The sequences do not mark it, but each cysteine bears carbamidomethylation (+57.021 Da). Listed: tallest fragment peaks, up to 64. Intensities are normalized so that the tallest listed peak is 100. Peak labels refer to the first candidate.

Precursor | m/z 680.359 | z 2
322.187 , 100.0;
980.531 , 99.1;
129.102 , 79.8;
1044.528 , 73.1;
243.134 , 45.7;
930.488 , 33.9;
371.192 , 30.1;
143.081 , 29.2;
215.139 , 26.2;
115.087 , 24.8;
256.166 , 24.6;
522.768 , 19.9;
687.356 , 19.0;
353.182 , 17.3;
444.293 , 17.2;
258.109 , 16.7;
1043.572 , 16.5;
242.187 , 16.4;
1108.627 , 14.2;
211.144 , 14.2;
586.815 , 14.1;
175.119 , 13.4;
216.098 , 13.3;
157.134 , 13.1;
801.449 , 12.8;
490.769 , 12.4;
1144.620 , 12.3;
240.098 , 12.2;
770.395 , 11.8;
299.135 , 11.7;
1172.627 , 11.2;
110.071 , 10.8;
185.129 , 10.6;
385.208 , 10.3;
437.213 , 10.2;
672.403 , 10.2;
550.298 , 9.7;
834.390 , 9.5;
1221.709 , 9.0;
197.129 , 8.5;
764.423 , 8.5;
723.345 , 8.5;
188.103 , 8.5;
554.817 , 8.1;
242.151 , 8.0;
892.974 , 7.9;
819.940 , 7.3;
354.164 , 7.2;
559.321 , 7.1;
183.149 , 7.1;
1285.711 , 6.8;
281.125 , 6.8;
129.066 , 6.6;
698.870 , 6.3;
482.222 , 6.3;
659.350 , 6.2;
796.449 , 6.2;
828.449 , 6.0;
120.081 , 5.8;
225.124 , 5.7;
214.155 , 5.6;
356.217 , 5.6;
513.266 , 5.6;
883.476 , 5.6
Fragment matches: 175.119 y1 +R | 444.293 y4 +GVL | 559.321 y5 +N(deam) | 672.403 y6 +L | 801.449 y7 +E | 930.488 y8 +E | 1043.572 y9 +I | 1144.620 y10 +T | 216.098 b2 +NT | 299.135 b3-H2O | 188.103 a2
Top hit: NTTIEELN(deam)GVLR, 90%
Modified residues: deamidation on N8
Theoretical neutral mass: 1358.7042 Da
Share of listed intensity explained: 14%
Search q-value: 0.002
Measured neutral mass: 1358.703 Da
Order not fixed by the main ion series: N1-T2, G9-L11

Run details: The proteins were cleaved with trypsin. Fragment spectra were generated by HCD and measured on Orbitrap Exploris 480.